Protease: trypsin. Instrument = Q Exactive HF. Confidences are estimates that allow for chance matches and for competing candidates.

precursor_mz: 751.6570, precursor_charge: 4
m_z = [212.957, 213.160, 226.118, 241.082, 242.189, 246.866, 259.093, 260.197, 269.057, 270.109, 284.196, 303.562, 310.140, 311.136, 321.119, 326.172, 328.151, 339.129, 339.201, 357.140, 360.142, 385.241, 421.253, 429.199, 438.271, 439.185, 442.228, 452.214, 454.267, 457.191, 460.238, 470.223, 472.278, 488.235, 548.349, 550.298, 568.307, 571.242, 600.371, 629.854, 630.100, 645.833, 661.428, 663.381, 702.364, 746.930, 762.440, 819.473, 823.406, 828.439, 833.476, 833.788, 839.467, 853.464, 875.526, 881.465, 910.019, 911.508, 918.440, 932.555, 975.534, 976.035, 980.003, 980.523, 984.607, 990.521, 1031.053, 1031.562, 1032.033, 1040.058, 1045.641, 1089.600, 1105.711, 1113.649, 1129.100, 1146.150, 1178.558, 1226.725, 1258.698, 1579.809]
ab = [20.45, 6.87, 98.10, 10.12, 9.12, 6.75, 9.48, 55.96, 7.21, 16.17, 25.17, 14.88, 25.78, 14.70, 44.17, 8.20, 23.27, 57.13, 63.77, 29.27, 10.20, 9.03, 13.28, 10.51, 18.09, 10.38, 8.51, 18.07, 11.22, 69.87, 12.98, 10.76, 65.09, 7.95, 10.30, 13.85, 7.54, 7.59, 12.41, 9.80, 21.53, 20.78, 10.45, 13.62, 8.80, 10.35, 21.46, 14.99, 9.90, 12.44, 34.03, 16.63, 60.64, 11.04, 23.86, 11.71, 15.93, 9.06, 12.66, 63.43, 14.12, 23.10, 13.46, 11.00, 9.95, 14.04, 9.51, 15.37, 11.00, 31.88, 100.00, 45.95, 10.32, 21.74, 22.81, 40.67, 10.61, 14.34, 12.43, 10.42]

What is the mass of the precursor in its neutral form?
It comes to 3002.599 Da, via (m/z − 1.00728) × 4.

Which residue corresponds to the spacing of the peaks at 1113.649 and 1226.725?
The spacing comes out at 113.076. That corresponds to leucine or isoleucine (L/I), residue mass 113.084.

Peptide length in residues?
Number of residues: 27.

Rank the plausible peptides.
EASSLPQLVEMIVDHQIETGLLKPDLK - high

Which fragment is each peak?
m/z 260.197: y2 +LK
m/z 472.278: y4 +PD
m/z 600.371: y5 +K
m/z 984.607: y9
m/z 1113.649: y10 +E
m/z 1226.725: y11 +I
m/z 853.464: y15++
m/z 910.019: y16++ +I
m/z 975.534: y17++ +M
m/z 1040.058: y18++ +E
m/z 1089.600: y19++ +V
m/z 1146.150: y20++ +L
m/z 1258.698: y22++ +PQ
m/z 839.467: y22+++
m/z 488.235: b5
m/z 454.267: y4-H2O
m/z 1031.053: y18-H2O++
m/z 1031.562: y18-NH3++
m/z 270.109: b3-H2O
m/z 357.140: b4-H2O
m/z 470.223: b5-H2O
m/z 460.238: a5
m/z 284.196: GLL internal
m/z 326.172: PDL internal
m/z 339.201: LPQ internal
m/z 385.241: TGLL internal
m/z 438.271: PQLV internal
m/z 976.035: y17++ isotope

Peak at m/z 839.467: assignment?
You are looking at y22+++ at m/z 839.467, which corresponds to the last 22 residues (PQLVEMIVDHQIETGLLKPDLK), charge 3+.

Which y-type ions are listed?
y2, y4, y5, y9, y10, y11, y15, y16, y17, y18, y19, y20 and y22.